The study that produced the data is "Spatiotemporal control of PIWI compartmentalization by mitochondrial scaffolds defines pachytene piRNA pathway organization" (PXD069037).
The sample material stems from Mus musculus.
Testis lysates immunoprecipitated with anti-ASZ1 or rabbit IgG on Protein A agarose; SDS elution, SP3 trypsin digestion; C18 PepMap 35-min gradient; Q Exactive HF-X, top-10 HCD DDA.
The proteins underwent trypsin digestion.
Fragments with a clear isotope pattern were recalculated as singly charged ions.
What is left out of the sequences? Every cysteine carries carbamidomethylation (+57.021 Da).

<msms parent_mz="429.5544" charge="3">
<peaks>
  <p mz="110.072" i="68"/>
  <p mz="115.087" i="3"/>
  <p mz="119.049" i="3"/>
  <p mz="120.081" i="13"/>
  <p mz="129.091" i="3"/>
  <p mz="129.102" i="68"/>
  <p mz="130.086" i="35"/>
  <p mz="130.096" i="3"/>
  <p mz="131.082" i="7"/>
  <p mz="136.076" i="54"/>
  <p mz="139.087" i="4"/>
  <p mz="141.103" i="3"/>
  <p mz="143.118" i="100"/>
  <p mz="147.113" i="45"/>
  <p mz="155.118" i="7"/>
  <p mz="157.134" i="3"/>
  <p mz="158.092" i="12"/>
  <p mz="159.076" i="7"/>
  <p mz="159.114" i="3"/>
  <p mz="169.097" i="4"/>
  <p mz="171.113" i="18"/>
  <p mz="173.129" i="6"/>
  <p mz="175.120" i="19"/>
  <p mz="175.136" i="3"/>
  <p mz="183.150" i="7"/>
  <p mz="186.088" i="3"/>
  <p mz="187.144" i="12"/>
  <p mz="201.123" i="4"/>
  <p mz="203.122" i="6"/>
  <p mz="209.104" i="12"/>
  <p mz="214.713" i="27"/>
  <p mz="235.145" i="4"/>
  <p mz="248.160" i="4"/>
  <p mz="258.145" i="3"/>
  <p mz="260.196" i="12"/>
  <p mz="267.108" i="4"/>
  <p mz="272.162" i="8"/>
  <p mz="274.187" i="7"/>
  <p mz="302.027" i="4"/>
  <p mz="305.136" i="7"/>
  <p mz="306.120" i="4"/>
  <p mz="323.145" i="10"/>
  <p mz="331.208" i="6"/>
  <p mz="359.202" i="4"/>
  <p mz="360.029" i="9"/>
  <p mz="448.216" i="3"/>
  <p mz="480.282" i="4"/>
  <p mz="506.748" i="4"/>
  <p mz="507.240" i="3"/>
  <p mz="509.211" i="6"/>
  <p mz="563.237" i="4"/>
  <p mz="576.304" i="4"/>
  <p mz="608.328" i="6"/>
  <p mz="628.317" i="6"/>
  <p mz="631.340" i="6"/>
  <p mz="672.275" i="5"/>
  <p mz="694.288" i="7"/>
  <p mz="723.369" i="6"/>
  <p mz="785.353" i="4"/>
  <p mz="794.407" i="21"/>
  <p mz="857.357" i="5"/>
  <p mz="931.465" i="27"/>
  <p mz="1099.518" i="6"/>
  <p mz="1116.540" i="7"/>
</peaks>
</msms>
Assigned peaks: 110.072 imm. H | 129.102 y1-H2O | 130.086 y1-NH3 | 136.076 imm. Y | 143.118 a2 | 147.113 y1 | 158.092 internal NA-CO | 171.113 b2 | 186.088 internal NA | 209.104 internal AH | 260.196 y2 | 323.145 internal NAH | 480.282 y4 | 723.369 y6 | 794.407 y7 | 931.465 y8 | 1099.518 y10-NH3 | 1116.540 y10
Candidate: AVNAHADQGYIK, 0.99
PTMs: none; Formula: C56H87N17O18; Source protein: Nipsnap homolog 3A (Nipsnap3a, B1AWZ3); Location: 168-179; Measured neutral mass: 1285.641 Da